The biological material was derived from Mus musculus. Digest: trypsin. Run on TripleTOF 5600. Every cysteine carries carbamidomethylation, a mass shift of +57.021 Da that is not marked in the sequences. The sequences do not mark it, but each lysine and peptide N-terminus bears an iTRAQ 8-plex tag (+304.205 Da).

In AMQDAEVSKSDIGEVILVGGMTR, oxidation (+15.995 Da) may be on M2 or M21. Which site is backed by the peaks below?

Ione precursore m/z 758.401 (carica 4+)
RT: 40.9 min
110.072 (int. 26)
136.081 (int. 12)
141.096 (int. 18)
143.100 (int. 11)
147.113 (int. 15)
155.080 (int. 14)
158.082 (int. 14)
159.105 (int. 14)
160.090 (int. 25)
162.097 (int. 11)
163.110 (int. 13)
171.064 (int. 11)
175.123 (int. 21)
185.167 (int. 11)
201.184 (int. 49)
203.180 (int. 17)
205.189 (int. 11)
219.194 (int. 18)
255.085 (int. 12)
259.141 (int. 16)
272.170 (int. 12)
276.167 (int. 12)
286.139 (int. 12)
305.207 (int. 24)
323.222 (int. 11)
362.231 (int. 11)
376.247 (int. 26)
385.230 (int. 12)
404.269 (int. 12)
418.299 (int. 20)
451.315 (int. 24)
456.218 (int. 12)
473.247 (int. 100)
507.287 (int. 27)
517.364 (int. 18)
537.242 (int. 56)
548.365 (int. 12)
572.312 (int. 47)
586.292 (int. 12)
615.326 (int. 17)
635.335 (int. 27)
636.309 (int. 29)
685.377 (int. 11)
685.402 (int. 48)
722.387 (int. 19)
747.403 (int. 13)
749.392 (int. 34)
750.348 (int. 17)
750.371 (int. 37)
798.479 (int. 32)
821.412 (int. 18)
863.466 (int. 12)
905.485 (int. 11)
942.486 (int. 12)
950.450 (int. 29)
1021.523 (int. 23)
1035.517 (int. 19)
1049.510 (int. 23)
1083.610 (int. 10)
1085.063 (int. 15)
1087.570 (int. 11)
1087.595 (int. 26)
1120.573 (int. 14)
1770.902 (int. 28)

The evidence from y5 at 537.242, y7 at 749.392 and b4 at 750.371 fits M21 and not M2. Site: M21. Peptide: AMQDAEVSKSDIGEVILVGGM(+15.99)TR.

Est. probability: 99%
Fragment assignments:
  259.141 y2-NH3
  276.167 y2
  286.139 internal DIG
  376.247 b1
  507.287 b2
  537.242 y5
  572.312 y6-CH4SO
  636.309 y6
  749.392 y7
  750.371 b4
  798.479 y8-CH4SO
  821.412 b5
  950.450 b6
  1021.523 a7
  1049.510 b7
  1083.610 y11-CH4SO
  1085.063 b15^2+
  1770.902 b11